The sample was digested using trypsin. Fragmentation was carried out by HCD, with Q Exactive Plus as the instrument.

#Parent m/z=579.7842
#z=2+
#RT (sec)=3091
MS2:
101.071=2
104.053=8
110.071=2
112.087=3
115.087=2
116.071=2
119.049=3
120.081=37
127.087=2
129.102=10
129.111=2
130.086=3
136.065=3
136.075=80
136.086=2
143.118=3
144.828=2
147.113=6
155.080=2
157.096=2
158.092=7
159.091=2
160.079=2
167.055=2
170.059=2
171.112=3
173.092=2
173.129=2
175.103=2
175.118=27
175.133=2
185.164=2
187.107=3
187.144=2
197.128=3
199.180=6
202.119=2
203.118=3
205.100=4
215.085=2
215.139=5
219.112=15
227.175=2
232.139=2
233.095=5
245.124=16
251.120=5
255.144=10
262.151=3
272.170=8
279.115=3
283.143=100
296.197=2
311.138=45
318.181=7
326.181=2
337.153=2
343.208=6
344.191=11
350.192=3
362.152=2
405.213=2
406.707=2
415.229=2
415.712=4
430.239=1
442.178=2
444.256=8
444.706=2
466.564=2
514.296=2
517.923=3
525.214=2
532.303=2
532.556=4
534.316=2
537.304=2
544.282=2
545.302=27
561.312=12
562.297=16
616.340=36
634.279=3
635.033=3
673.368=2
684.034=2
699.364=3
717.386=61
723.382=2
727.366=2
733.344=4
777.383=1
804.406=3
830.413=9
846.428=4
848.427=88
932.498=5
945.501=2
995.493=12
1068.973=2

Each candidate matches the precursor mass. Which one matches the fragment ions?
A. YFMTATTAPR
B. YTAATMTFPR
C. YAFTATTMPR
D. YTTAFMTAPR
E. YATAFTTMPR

Answer: A
Matching the b and y ions to the spectrum gives 11 for A, 3 for B, 4 for C, 5 for D and 3 for E.

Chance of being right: 0.99
Peak labels:
| m/z | ion |
|---|---|
| 283.143 | a2 |
| 848.427 | y8 |
| 136.075 | Imm-Y |
| 717.386 | y7 |
| 311.138 | b2 |
| 120.081 | Imm-F |
| 616.340 | y6 |
| 175.118 | y1 |
| 545.302 | y5 |
| 995.493 | y9 |
| 255.144 | y2-NH3 |
| 830.413 | y8-H2O |
| 104.053 | Imm-M |
| 272.170 | y2 |
| 444.256 | y4 |
| 158.092 | y1-NH3 |
| 343.208 | y3 |
| 233.095 | internal MT |
| 251.120 | internal FM-CO |
| 205.100 | internal MT-CO |
| 415.712 | y8-H2O 2+ |
| 350.192 | y7-H2O 2+ |
| 112.087 | Imm-R-NH3 |
| 279.115 | internal FM |
| 525.214 | b4-H2O |
| 442.178 | b3 |
| 326.181 | y3-NH3 |
| 173.092 | internal TA |
| 155.080 | internal TA-H2O |
| 215.085 | internal MT-H2O |